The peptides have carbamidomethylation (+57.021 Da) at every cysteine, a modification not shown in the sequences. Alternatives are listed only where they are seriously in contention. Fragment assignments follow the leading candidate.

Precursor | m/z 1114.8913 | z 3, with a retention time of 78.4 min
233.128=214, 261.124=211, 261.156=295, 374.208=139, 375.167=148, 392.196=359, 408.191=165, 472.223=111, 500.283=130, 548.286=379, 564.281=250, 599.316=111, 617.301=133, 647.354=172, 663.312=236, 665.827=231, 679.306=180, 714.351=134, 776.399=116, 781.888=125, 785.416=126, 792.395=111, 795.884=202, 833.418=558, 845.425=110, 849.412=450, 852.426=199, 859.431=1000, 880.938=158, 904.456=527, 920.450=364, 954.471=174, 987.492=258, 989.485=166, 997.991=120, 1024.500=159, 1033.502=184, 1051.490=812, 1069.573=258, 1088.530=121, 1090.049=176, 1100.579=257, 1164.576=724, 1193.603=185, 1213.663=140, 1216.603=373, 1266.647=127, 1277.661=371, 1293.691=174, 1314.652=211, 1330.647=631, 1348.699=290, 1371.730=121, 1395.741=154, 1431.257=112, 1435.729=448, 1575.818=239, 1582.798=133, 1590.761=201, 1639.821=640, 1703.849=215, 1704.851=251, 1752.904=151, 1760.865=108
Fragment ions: b7 (859.431) | y10 (1051.490) | y11 (1164.576) | y16 (1639.821) | b11 (1330.647) | y8 (833.418) | y9 (904.456) | y14 (1435.729) | y5 (548.286) | b10 (1216.603) | y12 (1277.661) | y3 (392.196) | y2 (261.156) | y13 (1348.699) | y10-CH4SO (987.492) | b9 (1069.573) | y11-CH4SO (1100.579) | b14 13C (1704.851) | y16-CH4SO (1575.818) | y6 (663.312) | b11++ (665.827) | b14 (1703.849) | PY-CO internal (233.128) | PY internal (261.124) | b13++ (795.884) | b13 (1590.761) | b14++ (852.426) | b18++ (1033.502) | b19++ (1090.049) | b16++ (954.471) | b5 (647.354) | b18-H2O++ (1024.500) | b15++ (880.938) | y17 (1752.904) | y3-NH3 (375.167) | y12-CH4SO (1213.663) | PYL internal (374.208) | b12++ (714.351) | y15 (1582.798) | b4 (500.283) | b11-CH4SO (1266.647) | y14-CH4SO (1371.730) | b17++ (997.991) | y7 (776.399) | PLM[Oxidation]N internal (472.223) | b15 (1760.865)
Suggested sequence: IETRFPDPLM[Oxidation]NPYLGFSALLM[Oxidation]AGLDGVMNK [likely, 80%]; alternatively IETRFPDPLM[Oxidation]NPYLGFSALLMAGLDGVM[Oxidation]NK [long shot, 20%]
The fragments leave the site open.
Source protein: Glutamine synthetase (glnA1, Q0K990)
Protein's organism: Cupriavidus necator
Precursor neutral mass: 3341.652 Da

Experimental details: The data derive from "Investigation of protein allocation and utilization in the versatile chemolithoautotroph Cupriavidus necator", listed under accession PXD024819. The sample is from Cupriavidus necator H16. The sample: strain: H16 (DSM 428); genome: GCA_000009285.2; material: whole cells; setting: chemostat steady state; medium: minimal medium, ammonium limitation (fructose carbon source); dilution rate: 0.25 per hour. Protein cleavage by trypsin. The mass spectrometer used was Q Exactive HF, with HCD as the fragmentation method.